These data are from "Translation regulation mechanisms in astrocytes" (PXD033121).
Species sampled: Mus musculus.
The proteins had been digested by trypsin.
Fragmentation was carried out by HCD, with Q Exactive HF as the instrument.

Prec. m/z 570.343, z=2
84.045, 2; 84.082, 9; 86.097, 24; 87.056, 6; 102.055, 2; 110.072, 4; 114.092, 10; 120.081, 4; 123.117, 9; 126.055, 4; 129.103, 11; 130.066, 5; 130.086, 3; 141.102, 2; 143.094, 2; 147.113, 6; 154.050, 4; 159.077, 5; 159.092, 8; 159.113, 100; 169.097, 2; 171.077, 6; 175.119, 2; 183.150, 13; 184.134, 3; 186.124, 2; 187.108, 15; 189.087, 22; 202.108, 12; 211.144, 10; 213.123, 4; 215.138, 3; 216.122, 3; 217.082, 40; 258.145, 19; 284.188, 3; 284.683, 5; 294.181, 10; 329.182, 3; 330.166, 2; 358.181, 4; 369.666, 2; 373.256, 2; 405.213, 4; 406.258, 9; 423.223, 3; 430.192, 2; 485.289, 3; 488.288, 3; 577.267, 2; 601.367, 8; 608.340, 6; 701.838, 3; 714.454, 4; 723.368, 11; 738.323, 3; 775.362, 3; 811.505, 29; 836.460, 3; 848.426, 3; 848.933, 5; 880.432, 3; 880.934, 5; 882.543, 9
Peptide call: TGVAPIIDVVR
Match probability: 99%
Elemental formula: C51H90N14O15
Matched intensity: 22%
Cleavages seen: 8 of 10
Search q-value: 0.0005
Source protein: Large ribosomal subunit protein uL15 (Rpl27a, P14115)
Organism: Mus musculus
Assignments: 86.097 imm(L/I), 159.077 b2, 175.119 y1, 258.145 b3, 329.182 b4, 373.256 y3, 406.258 y7^2, 488.288 y4, 601.367 y5, 714.454 y6, 811.505 y7, 882.543 y8